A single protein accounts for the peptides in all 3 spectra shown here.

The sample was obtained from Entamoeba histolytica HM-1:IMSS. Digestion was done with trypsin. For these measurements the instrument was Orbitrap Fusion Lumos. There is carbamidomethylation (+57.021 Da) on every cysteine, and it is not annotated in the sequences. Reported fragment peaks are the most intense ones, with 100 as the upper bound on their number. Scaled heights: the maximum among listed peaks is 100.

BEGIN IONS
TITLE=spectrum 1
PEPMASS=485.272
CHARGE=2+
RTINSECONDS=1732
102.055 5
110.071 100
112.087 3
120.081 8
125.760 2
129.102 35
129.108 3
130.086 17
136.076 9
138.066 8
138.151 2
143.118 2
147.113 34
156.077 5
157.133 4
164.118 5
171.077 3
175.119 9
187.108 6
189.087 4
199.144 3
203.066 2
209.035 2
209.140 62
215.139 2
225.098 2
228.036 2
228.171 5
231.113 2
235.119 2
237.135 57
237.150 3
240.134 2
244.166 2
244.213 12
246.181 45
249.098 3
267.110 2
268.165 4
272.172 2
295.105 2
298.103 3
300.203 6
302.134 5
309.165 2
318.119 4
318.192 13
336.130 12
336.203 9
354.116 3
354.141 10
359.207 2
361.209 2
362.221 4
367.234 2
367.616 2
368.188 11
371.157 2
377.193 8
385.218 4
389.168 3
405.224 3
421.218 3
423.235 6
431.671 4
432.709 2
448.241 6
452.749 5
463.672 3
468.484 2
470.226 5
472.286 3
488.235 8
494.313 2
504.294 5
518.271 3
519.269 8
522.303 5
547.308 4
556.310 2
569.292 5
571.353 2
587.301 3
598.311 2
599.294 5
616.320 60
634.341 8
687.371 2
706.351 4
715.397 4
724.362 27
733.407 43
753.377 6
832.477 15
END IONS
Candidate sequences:
  HVVSVSDVK [almost certain, 99%]
Peak identities: Imm-H = 110.071 | y1-H2O = 129.102 | y1-NH3 = 130.086 | y1 = 147.113 | internal VS = 187.108 | internal VV = 199.144 | internal SD = 203.066 | a2 = 209.140 | y2-H2O = 228.171 | b2 = 237.135 | y2 = 246.181 | internal VSD = 302.134 | b3-H2O = 318.192 | b3 = 336.203 | y3 = 361.209 | internal SVSD = 389.168 | b4-H2O = 405.224 | b4 = 423.235 | y4 = 448.241 | b5-H2O = 504.294 | b5 = 522.303 | y5 = 547.308 | y6 = 634.341 | b7-H2O = 706.351 | y7-H2O = 715.397 | b7 = 724.362 | y7 = 733.407 | y8 = 832.477

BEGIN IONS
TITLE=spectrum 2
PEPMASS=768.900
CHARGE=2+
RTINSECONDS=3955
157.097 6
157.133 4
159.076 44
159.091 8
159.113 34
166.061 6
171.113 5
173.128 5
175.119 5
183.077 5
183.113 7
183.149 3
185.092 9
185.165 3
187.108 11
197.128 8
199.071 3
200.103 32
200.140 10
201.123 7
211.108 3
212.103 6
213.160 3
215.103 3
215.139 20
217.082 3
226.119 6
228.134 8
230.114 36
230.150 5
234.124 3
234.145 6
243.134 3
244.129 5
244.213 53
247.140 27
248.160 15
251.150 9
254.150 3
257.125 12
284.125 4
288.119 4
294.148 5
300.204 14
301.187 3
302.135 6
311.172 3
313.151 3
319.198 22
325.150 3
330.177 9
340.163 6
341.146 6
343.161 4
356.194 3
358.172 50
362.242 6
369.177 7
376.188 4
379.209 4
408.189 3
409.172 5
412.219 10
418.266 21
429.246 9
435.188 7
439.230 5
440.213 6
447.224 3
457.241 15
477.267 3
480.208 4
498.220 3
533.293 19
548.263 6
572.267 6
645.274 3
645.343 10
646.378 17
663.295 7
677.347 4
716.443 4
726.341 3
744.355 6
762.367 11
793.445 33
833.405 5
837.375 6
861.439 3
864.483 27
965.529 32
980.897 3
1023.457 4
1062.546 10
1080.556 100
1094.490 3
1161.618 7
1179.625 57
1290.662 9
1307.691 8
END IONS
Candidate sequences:
  TGAQVDTAFLDVATK [almost certain, 99%]
Peak identities: b2 = 159.076 | internal VA = 171.113 | internal VD-CO = 187.108 | internal DT-H2O = 199.071 | internal AQ = 200.103 | internal QV-CO = 200.140 | b3-H2O = 212.103 | internal VD = 215.103 | internal DT = 217.082 | internal QV = 228.134 | b3 = 230.114 | y2-H2O = 230.150 | y2 = 248.160 | internal GAQ = 257.125 | internal DTA = 288.119 | y3-H2O = 301.187 | y3 = 319.198 | a4 = 330.177 | b4-H2O = 340.163 | b4-NH3 = 341.146 | internal QVD = 343.161 | internal GAQV = 356.194 | b4 = 358.172 | internal FLD = 376.188 | y4 = 418.266 | a5 = 429.246 | internal DTAF = 435.188 | b5-H2O = 439.230 | b5-NH3 = 440.213 | internal AFLD = 447.224 | b5 = 457.241 | y5 = 533.293 | b6 = 572.267 | y12-H2O^2 = 645.343 | y6 = 646.378 | b8-H2O = 726.341 | b8 = 744.355 | y7 = 793.445 | y8 = 864.483 | y9 = 965.529 | y10-H2O = 1062.546 | y10 = 1080.556 | y11-H2O = 1161.618 | y11 = 1179.625 | y12-NH3 = 1290.662 | y12 = 1307.691

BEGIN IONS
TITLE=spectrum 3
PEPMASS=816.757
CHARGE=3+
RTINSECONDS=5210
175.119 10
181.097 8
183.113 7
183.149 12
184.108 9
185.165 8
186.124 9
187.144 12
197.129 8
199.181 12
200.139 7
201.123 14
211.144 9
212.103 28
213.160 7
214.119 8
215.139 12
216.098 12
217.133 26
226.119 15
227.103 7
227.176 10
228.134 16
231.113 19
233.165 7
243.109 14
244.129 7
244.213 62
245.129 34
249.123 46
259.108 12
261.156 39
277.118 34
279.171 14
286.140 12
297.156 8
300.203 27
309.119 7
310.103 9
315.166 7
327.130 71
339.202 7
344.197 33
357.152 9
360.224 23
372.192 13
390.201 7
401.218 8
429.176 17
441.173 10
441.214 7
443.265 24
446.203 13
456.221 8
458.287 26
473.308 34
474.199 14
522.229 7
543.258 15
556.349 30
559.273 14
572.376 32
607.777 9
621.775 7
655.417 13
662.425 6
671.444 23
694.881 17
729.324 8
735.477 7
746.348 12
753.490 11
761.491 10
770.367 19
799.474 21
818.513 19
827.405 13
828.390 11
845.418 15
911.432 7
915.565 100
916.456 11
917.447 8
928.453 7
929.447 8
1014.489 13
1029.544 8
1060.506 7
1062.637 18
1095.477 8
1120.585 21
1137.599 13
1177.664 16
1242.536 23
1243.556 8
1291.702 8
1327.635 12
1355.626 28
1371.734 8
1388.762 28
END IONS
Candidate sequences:
  EFLNGANVTNPNDFPFVVLVNK [almost certain, 99%]
Peak identities: internal NGA = 243.109 | y2-NH3 = 244.129 | a2 = 249.123 | b2-H2O = 259.108 | y2 = 261.156 | b2 = 277.118 | internal NVT-H2O = 297.156 | internal NVT = 315.166 | internal PND = 327.130 | internal PFV = 344.197 | internal NGAN = 357.152 | y3 = 360.224 | b3-H2O = 372.192 | b3 = 390.201 | internal NPND = 441.173 | internal PFVV = 443.265 | y8^2 = 458.287 | y4 = 473.308 | internal PNDF = 474.199 | b5-H2O = 543.258 | internal PFVVL = 556.349 | y5 = 572.376 | internal PFVVLV = 655.417 | y6 = 671.444 | y12^2 = 694.881 | b7-NH3 = 729.324 | b7 = 746.348 | y7 = 818.513 | b8-H2O = 827.405 | b8-NH3 = 828.390 | b8 = 845.418 | y8 = 915.565 | b9-H2O = 928.453 | b10 = 1060.506 | y9 = 1062.637 | y10 = 1177.664 | y11 = 1291.702 | y12-NH3 = 1371.734 | y12 = 1388.762

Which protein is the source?
Ras-related protein Rab-7b (EHI_169280, A0A8U0WP57).

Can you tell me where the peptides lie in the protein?
EFLNGANVTNPNDFPFVVLVNK (107-128), HVVSVSDVK (136-144), TGAQVDTAFLDVATK (162-176).

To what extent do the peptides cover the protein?
Coverage = 46/207 residues = 22%.